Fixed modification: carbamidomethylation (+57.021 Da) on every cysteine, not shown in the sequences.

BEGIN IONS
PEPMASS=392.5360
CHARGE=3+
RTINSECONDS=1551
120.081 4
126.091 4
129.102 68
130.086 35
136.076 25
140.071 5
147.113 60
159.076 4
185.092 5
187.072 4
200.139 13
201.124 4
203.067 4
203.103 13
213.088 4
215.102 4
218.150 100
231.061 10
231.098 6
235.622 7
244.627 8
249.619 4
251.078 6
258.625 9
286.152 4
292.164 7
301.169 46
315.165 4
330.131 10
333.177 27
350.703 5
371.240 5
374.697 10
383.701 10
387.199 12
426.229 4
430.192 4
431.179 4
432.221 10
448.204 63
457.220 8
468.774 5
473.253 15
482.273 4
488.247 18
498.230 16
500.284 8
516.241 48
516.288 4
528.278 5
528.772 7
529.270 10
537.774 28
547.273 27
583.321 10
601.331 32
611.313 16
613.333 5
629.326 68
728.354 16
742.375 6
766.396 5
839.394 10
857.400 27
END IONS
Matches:
1) TERELVDDAK, secure
Elemental formula: C48H82N14O20; Theoretical neutral mass: 1174.5830 Da; Matched intensity: 73%; Bonds covered: 9 of 9; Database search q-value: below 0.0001; Protein: Uncharacterized protein LOC113493551 isoform X1 (LOC113493551, A0A7E5VGK8); Protein's organism: Trichoplusia ni; Residues whose order the peaks leave open: none
Fragment annotation: y1 at 147.113, y2 at 218.150, y3 at 333.177, y4 at 448.204, y5 at 547.273, y8(2+) at 473.253, y9(2+) at 537.774, b2 at 231.098, b3 at 387.199, b4 at 516.241, b4(2+) at 258.625, b5 at 629.326, b5(2+) at 315.165, y1-H2O at 129.102, y1-NH3 at 130.086, y2-H2O at 200.139, y2-NH3 at 201.124, y4-H2O at 430.192, y4-NH3 at 431.179, y9-H2O(2+) at 528.772, b2-H2O at 213.088, b4-H2O at 498.230, b4-H2O(2+) at 249.619, b5-H2O at 611.313, a2 at 203.103, a4 at 488.247, a5 at 601.331, internal-DA-CO at 159.076, internal-DA at 187.072, internal-DD-CO at 203.067, internal-VD at 215.102, internal-DD at 231.061, internal-ER at 286.152, internal-VDD at 330.131, internal-EREL at 528.278

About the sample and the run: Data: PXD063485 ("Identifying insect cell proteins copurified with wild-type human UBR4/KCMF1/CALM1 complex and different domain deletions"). Biological source: Trichoplusia ni. Conditions of this sample: strain: High Five cells; material: purified recombinant human UBR4/KCMF1/CALM1 complex with copurified insect proteins; extract: HisTrap affinity and size-exclusion purification. The proteins underwent trypsin digestion. Acquired on Orbitrap Exploris 480 with HCD.